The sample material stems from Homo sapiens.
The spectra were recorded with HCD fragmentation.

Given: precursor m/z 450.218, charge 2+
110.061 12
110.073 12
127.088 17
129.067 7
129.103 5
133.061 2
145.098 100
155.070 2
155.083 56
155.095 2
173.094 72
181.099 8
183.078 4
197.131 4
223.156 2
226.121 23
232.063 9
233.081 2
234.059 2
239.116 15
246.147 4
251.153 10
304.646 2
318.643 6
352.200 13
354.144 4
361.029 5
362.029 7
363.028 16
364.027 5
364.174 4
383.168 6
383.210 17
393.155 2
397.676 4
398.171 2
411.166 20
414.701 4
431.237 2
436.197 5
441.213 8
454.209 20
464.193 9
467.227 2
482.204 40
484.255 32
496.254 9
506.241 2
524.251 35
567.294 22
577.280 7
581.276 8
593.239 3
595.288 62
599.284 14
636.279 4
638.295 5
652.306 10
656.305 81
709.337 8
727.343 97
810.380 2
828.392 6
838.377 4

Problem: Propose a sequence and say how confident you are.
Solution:
  ATAGDTHLGG [99%]

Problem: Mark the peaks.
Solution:
- imm H, 110.07
- int(AG), 129.07
- y2, 133.06
- a2, 145.10
- b2-H2O, 155.08
- b2, 173.09
- int(HL-CO), 223.16
- b3-H2O, 226.12
- int(TH), 239.12
- y3, 246.15
- int(HL), 251.15
- b7-H2O++, 318.64
- int(THL), 352.20
- int(DTH), 354.14
- y8++, 364.17
- y4, 383.21
- b5-H2O, 398.17
- int(GDTH), 411.17
- y9++, 414.70
- parent-H2O++, 441.21
- int(DTHL), 467.23
- y5, 484.26
- y6-H2O, 581.28
- y6, 599.28
- b7-H2O, 636.28
- y7-H2O, 638.30
- y7, 656.31
- y8-H2O, 709.34
- y8, 727.34
- y9-H2O, 810.38
- y9, 828.39

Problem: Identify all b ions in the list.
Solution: b2.